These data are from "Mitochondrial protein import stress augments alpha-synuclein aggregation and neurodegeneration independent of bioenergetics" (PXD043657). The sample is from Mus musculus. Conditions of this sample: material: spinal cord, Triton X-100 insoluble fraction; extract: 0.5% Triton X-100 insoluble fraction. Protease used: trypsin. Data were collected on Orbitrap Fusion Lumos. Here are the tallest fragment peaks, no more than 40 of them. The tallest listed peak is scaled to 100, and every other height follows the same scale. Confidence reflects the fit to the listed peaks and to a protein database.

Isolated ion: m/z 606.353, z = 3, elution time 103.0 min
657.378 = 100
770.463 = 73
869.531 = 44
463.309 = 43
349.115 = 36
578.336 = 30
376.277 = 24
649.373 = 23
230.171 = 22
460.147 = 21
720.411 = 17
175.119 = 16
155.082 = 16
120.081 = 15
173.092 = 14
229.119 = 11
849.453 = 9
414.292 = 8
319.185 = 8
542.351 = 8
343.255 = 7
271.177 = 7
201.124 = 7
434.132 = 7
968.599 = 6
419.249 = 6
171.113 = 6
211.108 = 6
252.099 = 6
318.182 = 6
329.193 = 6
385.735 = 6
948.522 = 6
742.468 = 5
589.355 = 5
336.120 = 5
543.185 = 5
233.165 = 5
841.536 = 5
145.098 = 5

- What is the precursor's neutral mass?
  A neutral mass of 1816.037 Da follows from (m/z − 1.00728) × 3.

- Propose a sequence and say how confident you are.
  [+229.1629]-LAQDLVVEAADSK[+229.1629], 0.99

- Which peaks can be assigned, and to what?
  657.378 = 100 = b4
770.463 = 73 = b5
869.531 = 44 = b6
463.309 = 43 = y2
349.115 = 36 = ?
578.336 = 30 = y3
376.277 = 24 = y1
649.373 = 23 = y4
230.171 = 22 = cleaved tag
460.147 = 21 = ?
720.411 = 17 = y5
175.119 = 16 = ?
155.082 = 16 = ?
120.081 = 15 = ?
173.092 = 14 = ?
229.119 = 11 = int. DL
849.453 = 9 = y6
414.292 = 8 = b2
319.185 = 8 = ?
542.351 = 8 = b3
343.255 = 7 = b1
271.177 = 7 = ?
201.124 = 7 = int. DL-CO
434.132 = 7 = ?
968.599 = 6 = b7
419.249 = 6 = ?
171.113 = 6 = ?
211.108 = 6 = ?
252.099 = 6 = ?
318.182 = 6 = ?
329.193 = 6 = ?
385.735 = 6 = ?
948.522 = 6 = y7
742.468 = 5 = a5
589.355 = 5 = ?
336.120 = 5 = ?
543.185 = 5 = ?
233.165 = 5 = ?
841.536 = 5 = a6
145.098 = 5 = ?